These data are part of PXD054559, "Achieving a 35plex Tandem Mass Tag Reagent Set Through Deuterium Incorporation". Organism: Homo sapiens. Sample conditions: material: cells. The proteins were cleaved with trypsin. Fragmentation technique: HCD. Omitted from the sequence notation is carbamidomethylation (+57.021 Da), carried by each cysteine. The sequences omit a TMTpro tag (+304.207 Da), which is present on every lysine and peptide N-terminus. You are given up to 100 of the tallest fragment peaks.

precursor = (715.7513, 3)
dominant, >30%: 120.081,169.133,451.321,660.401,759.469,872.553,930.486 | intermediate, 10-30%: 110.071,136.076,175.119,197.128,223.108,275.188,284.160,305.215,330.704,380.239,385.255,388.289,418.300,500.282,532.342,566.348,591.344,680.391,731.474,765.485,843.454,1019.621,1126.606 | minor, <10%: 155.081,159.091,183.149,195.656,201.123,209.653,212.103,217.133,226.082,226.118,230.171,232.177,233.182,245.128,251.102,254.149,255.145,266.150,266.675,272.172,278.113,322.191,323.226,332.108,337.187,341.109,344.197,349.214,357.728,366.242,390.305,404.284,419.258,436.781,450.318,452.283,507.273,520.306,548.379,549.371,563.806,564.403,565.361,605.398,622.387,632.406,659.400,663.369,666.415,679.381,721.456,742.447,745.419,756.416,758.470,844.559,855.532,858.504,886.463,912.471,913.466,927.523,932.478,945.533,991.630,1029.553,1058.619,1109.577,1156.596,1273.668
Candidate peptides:
1. LNQVIFPVSYNDK, 0.90
PTMs: only the fixed ones
Molecular formula: C87[13C]14H159N19[15N]4O27
Bond coverage: 12 of 12
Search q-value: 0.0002
From protein: N-alpha-acetyltransferase 50 (NAA50, Q9GZZ1)
Species: Homo sapiens
Measured neutral mass: 2144.232 Da
Residues whose order the peaks leave open: none
Fragment matches: 451.321 y1 | 566.348 y2 | 680.391 y3 | 843.454 y4 | 930.486 y5 | 1029.553 y6 | 1126.606 y7 | 563.806 y7^2+ | 1273.668 y8 | 418.300 b1 | 532.342 b2 | 660.401 b3 | 759.469 b4 | 872.553 b5 | 1019.621 b6 | 663.369 y3-NH3 | 912.471 y5-H2O | 913.466 y5-NH3 | 1109.577 y7-NH3 | 742.447 b4-NH3 | 855.532 b5-NH3 | 390.305 a1 | 632.406 a3 | 731.474 a4 | 844.559 a5 | 991.630 a6 | 169.133 PV-CO internal | 197.128 PV internal | 217.133 FP-CO internal | 223.108 SY-CO internal | 245.128 FP internal | 251.102 SY internal | 266.150 PVS-H2O internal | 278.113 YN internal | 284.160 PVS internal | 344.197 FPV internal | 120.081 imm. F | 136.076 imm. Y | 305.215 whole tag